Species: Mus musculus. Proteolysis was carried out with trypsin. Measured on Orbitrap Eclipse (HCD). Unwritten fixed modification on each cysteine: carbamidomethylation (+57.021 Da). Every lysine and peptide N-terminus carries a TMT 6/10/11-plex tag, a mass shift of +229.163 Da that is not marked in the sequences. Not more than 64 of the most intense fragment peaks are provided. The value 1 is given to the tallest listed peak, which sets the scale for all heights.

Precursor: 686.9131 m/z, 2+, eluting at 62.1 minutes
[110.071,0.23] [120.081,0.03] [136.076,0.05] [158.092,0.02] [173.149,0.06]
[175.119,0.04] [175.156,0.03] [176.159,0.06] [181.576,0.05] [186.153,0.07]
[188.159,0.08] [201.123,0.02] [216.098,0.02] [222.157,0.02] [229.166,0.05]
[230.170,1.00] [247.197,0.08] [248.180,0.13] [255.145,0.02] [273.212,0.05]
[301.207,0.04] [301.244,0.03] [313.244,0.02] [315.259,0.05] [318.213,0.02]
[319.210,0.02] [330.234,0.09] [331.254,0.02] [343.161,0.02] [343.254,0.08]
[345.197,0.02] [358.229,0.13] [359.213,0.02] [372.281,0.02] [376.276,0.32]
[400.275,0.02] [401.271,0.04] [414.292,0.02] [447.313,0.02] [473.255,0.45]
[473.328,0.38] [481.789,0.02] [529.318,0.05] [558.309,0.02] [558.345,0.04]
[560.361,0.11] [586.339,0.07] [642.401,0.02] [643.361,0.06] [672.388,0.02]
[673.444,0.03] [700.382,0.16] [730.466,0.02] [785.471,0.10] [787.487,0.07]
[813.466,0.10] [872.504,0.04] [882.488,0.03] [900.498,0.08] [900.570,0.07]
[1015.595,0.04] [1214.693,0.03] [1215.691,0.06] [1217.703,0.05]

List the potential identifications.
QDIGGLSPK, 0.99

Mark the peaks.
tag ion: 230.170
b2: 473.255
y2: 473.328
y1: 376.276
b5: 700.382
b1: 358.229
y3: 560.361
b6: 813.466
a6: 785.471
a1: 330.234
b7: 900.498
y6: 787.487
y7: 900.570
b3: 586.339
b4: 643.361
a3: 558.345
a7: 872.504
y8: 1015.595
b7-18: 882.488
y4: 673.444
internal LS: 201.123
a5: 672.388
y5: 730.466
internal DIGG: 343.161

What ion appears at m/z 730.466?
The annotation at m/z 730.466 is y5, which stands for the last 5 residues (GLSPK), charge 1+.

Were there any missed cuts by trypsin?
It has none.

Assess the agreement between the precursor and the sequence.
Calculated m/z 686.9137 implies an error of -0.8 ppm.

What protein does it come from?
Gamma-aminobutyric acid receptor subunit alpha-3 (Gabra3, P26049), residues 43 to 51.